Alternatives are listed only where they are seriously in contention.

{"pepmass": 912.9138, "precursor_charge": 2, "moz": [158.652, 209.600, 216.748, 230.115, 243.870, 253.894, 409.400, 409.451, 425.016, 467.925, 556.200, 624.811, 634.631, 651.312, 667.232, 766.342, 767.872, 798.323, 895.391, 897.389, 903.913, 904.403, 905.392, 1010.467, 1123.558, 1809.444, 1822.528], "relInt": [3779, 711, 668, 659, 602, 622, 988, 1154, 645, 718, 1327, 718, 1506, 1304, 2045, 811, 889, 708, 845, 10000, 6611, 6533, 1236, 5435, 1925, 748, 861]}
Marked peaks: 651.31 = y5; 766.34 = y6; 897.39 = y7; 1010.47 = y8; 1123.56 = y9; 556.20 = b6-NH3; 798.32 = b8-NH3; 230.12 = a2; 903.91 = precursor-H2O++; 904.40 = precursor-NH3++
Candidate: QEGGNSELIMDQYANR
Confidence: 90%
Calculated monoisotopic mass: 1823.8108 Da
Error: +1.2 ppm
Share of listed intensity explained: 65%
Bonds covered: 5 of 15
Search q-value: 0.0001
Source protein: A-kinase anchor protein 11 (AKAP11, Q9UKA4)
Location: 1355-1370
Observed mass: 1823.813 Da
Residues whose order the peaks leave open: Q1-E7, Q12-R16

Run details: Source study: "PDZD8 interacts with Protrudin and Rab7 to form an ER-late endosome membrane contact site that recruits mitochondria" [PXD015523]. Organism: Homo sapiens. Conditions of this sample: strain: HCT116; material: cells; treatment: DSP crosslinking; extract: immunoprecipitation, on-bead tryptic digest. Proteins were proteolysed with trypsin. The data come from Q Exactive Plus. Fragments with a clear isotope pattern were recalculated as singly charged ions.